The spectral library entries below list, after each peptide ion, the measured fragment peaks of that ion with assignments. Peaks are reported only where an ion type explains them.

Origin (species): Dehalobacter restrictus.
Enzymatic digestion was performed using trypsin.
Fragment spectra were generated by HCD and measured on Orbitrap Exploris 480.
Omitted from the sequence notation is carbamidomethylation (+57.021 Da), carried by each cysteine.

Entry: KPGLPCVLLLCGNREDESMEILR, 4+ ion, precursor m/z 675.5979
  mz 133.043 intens 9 (immonium C(cam))
  mz 175.119 intens 30 (y1)
  mz 199.181 intens 15 (internal LL-CO)
  mz 215.139 intens 11 (internal EI-CO)
  mz 227.176 intens 10 (internal LL)
  mz 233.096 intens 7 (internal ME-CO)
  mz 243.134 intens 9 (internal EI)
  mz 258.092 intens 7 (internal PC)
  mz 261.091 intens 6 (internal ME)
  mz 268.166 intens 7 (internal PGL)
  mz 288.203 intens 8 (y2)
  mz 357.159 intens 9 (internal PCV)
  mz 376.710 intens 5 (b7 2+)
  mz 396.261 intens 17 (b4)
  mz 401.287 intens 10 (y3)
  mz 433.251 intens 7 (b8 2+)
  mz 470.243 intens 9 (internal LPCV)
  mz 530.328 intens 12 (y4)
  mz 624.319 intens 8 (internal PGLPCV)
  mz 653.346 intens 20 (b6)
  mz 661.371 intens 6 (y5)
  mz 724.414 intens 5 (a7)
  mz 724.843 intens 36 (y12 2+)
  mz 748.403 intens 11 (y6)
  mz 752.412 intens 40 (b7)
  mz 796.348 intens 10 (y13-NH3 2+)
  mz 804.859 intens 99 (y13 2+)
  mz 861.401 intens 100 (y14 2+)
  mz 865.496 intens 31 (b8)
  mz 877.443 intens 12 (y7)
  mz 917.942 intens 72 (y15 2+)
  mz 974.486 intens 24 (y16 2+)
  mz 978.583 intens 19 (b9)
Assignment confidence: near certain

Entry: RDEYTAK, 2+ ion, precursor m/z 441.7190
  mz 112.087 intens 5 (immonium R-NH3)
  mz 129.102 intens 94 (y1-H2O)
  mz 130.086 intens 83 (y1-NH3)
  mz 136.076 intens 25 (immonium Y)
  mz 147.113 intens 100 (y1)
  mz 200.140 intens 10 (y2-H2O)
  mz 201.123 intens 5 (y2-NH3)
  mz 218.150 intens 39 (y2)
  mz 255.109 intens 4 (b2-NH3)
  mz 272.135 intens 12 (b2)
  mz 319.197 intens 9 (y3)
  mz 324.143 intens 15 (b5-H2O 2+)
  mz 333.147 intens 8 (b5 2+)
  mz 373.183 intens 5 (a3)
  mz 384.152 intens 2 (b3-NH3)
  mz 401.177 intens 49 (b3)
  mz 432.714 intens 12 (prec-H2O 2+)
  mz 433.209 intens 12 (prec-NH3 2+)
  mz 482.261 intens 5 (y4)
  mz 536.246 intens 12 (a4)
  mz 547.215 intens 4 (b4-NH3)
  mz 564.241 intens 57 (b4)
  mz 611.307 intens 3 (y5)
  mz 637.293 intens 38 (a5)
  mz 647.278 intens 46 (b5-H2O)
  mz 665.289 intens 71 (b5)
  mz 708.330 intens 80 (a6)
  mz 718.312 intens 9 (b6-H2O)
  mz 726.332 intens 3 (y6)
  mz 736.325 intens 59 (b6)
Assignment confidence: near certain